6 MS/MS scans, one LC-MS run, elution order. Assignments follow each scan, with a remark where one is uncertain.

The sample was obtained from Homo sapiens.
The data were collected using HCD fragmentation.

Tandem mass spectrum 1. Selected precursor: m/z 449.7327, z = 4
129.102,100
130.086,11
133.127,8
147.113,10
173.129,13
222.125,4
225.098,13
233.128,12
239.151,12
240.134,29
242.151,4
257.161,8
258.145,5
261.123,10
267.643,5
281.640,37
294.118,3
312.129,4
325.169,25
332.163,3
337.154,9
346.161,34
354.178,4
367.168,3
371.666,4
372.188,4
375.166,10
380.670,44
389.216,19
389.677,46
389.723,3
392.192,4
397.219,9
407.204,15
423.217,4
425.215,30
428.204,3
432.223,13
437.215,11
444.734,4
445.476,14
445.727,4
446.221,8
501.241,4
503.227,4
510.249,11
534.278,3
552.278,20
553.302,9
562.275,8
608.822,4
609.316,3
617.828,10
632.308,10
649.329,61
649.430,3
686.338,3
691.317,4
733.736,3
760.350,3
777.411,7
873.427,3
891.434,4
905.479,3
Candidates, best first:
1. HSSLHESIQKPYNQK: 99%
Matched intensity: 84%; Stretches of unproven order: H1-S2, N13-Q14
Marked peaks:
y1 +K: 147.113
y3 +NQ: 389.216
y4 +Y: 552.278
y5 +P: 649.329
y5++: 325.169
y7 +QK: 905.479
y9++ +SI: 553.302
y10++ +E: 617.828
b2 +HS: 225.098
b3 +S: 312.129
b4 +L: 425.215
b5 +H: 562.275
b5++: 281.640
b6 +E: 691.317
b6++: 346.161
b7++ +S: 389.677
b8 +I: 891.434
b8++: 446.221
b9++ +Q: 510.249
y1-H2O: 129.102
y1-NH3: 130.086
y2-H2O: 257.161
y2-NH3: 258.145
y3-NH3: 372.188
y5-NH3: 632.308
y7-NH3++: 444.734
y10-H2O++: 608.822
y10-NH3++: 609.316
b3-H2O: 294.118
b4-H2O: 407.204
b6-H2O++: 337.154
b7-H2O++: 380.670
b8-H2O: 873.427
b8-H2O++: 437.215
b9-H2O++: 501.241
a4: 397.219
a5: 534.278
precursor-NH3++++: 445.476
int PY-CO: 233.128
int IQ: 242.151
int PY: 261.123
int PYN: 375.166
int PYNQ: 503.227
precursor-NH3++++ 13C: 445.727

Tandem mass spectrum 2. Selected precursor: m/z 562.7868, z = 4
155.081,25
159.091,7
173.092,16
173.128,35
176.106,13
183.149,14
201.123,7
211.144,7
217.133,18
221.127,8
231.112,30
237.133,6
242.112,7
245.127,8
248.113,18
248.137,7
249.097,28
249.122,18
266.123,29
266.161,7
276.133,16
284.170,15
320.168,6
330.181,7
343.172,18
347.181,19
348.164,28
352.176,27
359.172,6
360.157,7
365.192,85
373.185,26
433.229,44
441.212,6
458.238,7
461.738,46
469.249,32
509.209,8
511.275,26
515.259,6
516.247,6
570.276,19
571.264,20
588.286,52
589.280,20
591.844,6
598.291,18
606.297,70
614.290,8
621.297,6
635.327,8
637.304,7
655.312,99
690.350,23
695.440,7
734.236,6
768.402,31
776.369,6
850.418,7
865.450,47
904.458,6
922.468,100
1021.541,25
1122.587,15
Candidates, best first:
1. QHVPGSPFQFTVGPLGEGGAHK picked at isotope +1: 75%
2. QHVPGSPFQ(deam)FTVGPLGEGGAHK: 10%
Either deamidation, or the instrument picked a heavier isotope.
Marked peaks (best match):
y2 +HK: 284.170
y5 +GGA: 469.249
y6 +E: 598.291
y7 +G: 655.312
y8 +L: 768.402
y9 +P: 865.450
y9++: 433.229
y10 +G: 922.468
y10++: 461.738
y11 +V: 1021.541
y11++: 511.275
y12 +T: 1122.587
y13++ +F: 635.327
b2 +QH: 266.123
b3 +V: 365.192
b6 +PGS: 606.297
b7++ +P: 352.176
b8 +F: 850.418
y2-H2O: 266.161
y7-H2O: 637.304
y10-H2O: 904.458
y14-H2O++: 690.350
b2-H2O: 248.113
b2-NH3: 249.097
b3-H2O: 347.181
b3-NH3: 348.164
b6-H2O: 588.286
b7-H2O++: 343.172
int PG: 155.081
int TV-CO: 173.128
int PL-CO: 183.149
int TV: 201.123
int PL: 211.144
int PF-CO: 217.133
int FT-CO: 221.127
int FT-H2O: 231.112
int HV: 237.133
int PGS: 242.112
int PF: 245.127
int FQ-CO: 248.137
int FT: 249.122
int FQ: 276.133
int PFQ: 373.185
int PGSPFQ: 614.290
int PFQFT: 621.297

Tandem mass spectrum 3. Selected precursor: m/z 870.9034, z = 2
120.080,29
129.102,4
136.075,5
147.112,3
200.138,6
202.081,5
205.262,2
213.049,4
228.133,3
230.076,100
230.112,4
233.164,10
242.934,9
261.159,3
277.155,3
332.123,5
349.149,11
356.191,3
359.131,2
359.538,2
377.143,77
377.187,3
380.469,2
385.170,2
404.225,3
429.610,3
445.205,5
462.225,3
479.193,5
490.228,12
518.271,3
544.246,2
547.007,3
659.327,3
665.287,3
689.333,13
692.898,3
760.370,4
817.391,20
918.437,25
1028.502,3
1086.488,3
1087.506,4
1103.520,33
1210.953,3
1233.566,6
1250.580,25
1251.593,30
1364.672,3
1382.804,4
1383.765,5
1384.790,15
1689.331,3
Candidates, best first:
1. DNFIFGQTGAGNNWAK picked at isotope +1: 90%
Matched intensity: 79%; Stretches of unproven order: D1-N2, G6-Q7, G11-N12, W14-A15
Marked peaks:
y1 +K: 147.112
y3 +WA: 404.225
y4 +N: 518.271
y6 +GN: 689.333
y7 +A: 760.370
y8 +G: 817.391
y9 +T: 918.437
y11 +GQ: 1103.520
y12 +F: 1250.580
b2 +DN: 230.076
b3 +F: 377.143
b4 +I: 490.228
y1-H2O: 129.102
y2-H2O: 200.138
y11-NH3: 1086.488
y12-NH3: 1233.566
b2-NH3: 213.049
b3-H2O: 359.131
a2: 202.081
a3: 349.149
int QT: 230.112
int FI-CO: 233.164
int FI: 261.159
immonium F: 120.080
y12 13C: 1251.593

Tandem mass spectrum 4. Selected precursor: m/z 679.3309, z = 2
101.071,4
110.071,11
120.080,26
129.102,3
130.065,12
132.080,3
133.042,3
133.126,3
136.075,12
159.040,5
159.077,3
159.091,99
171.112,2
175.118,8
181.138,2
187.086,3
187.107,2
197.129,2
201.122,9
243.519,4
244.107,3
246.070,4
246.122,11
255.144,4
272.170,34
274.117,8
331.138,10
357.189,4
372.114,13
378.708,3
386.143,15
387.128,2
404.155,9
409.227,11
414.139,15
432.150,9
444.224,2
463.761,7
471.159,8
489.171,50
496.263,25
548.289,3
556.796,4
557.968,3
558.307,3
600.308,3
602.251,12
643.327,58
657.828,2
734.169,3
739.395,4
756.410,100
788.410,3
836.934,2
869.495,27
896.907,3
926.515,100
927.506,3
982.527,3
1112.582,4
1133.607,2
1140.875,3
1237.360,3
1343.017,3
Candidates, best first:
1. (carb)-DSWGILFSHPR: 90%
Matched intensity: 83%; Stretches of unproven order: none
Marked peaks:
y1 +R: 175.118
y2 +P: 272.170
y3 +H: 409.227
y4 +S: 496.263
y5 +F: 643.327
y6 +L: 756.410
y6++: 378.708
y7 +I: 869.495
y8 +G: 926.515
y8++: 463.761
y9 +W: 1112.582
y9++: 556.796
y10++ +S: 600.308
b1 +(carb)-D: 159.040
b2 +S: 246.070
b3 +W: 432.150
b4 +G: 489.171
b5 +I: 602.251
y2-NH3: 255.144
y9-NH3++: 548.289
b3-H2O: 414.139
b4-H2O: 471.159
a3: 404.155
int GI: 171.112
int WG: 244.107
int SW-CO: 246.122
int SW: 274.117
int SWG: 331.138
int WGI: 357.189
int SWGI: 444.224
immonium H: 110.071
immonium F: 120.080
immonium W: 159.091

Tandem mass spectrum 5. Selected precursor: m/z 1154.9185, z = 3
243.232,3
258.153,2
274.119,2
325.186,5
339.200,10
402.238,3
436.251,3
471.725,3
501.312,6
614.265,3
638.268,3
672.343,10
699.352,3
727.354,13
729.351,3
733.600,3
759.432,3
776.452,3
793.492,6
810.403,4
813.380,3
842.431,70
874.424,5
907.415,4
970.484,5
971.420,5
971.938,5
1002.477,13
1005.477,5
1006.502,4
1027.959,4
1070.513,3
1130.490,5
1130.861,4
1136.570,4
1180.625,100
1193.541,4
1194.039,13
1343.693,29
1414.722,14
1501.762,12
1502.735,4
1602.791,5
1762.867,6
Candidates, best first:
1. QIVKPLNPNFC(cam)FLQC(cam)TSAYPLQPEDVNLR picked at isotope +1: 90%
Matched intensity: 72%; Stretches of unproven order: Q1-N7, P8-F12, L13-Q14, P20-L21, P23-D25, N27-R29
Marked peaks:
y3 +NLR: 402.238
y4 +V: 501.312
y7 +PED: 842.431
y8 +Q: 970.484
y10 +PL: 1180.625
y11 +Y: 1343.693
y11++: 672.343
y12 +A: 1414.722
y13 +S: 1501.762
y14 +T: 1602.791
y15 +C(cam): 1762.867
y17++ +LQ: 1002.477
b7: 793.492
y12-NH3++: 699.352
b7-NH3: 776.452
int PLN: 325.186
int PLQ: 339.200
int PLQP: 436.251

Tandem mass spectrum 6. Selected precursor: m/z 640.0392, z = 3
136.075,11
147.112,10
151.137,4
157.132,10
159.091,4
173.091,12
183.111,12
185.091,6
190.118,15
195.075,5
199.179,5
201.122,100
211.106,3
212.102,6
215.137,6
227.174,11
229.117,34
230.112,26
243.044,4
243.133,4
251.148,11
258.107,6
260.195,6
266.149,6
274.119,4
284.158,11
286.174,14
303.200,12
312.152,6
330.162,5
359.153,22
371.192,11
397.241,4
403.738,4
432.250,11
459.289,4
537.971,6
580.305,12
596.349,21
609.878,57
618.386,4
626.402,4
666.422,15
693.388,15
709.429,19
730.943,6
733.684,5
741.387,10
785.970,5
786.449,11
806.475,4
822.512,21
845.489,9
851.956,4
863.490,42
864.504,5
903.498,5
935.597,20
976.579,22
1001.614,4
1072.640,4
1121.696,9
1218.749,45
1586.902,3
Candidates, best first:
1. DLTQELPSVLLLHQLAK: 99%
Matched intensity: 66%; Stretches of unproven order: D1-L2, S8-V9, Q14-A16
Marked peaks:
y1 +K: 147.112
y4 +QLA: 459.289
y5 +H: 596.349
y6 +L: 709.429
y7 +L: 822.512
y8 +L: 935.597
y10 +SV: 1121.696
y11 +P: 1218.749
y11++: 609.878
y12++ +L: 666.422
y13++ +E: 730.943
y15++ +TQ: 845.489
b2 +DL: 229.117
b3 +T: 330.162
y14-H2O++: 785.970
y14-NH3++: 786.449
b2-H2O: 211.106
b3-H2O: 312.152
a2: 201.122
int PS: 185.091
int LL-CO: 199.179
int TQ-H2O: 212.102
int LT: 215.137
int LL: 227.174
int TQ: 230.112
int EL: 243.133
int LH: 251.148
int QE: 258.107
int PSV-H2O: 266.149
int PSV: 284.158
int TQE: 359.153
int QEL: 371.192
int LPSV: 397.241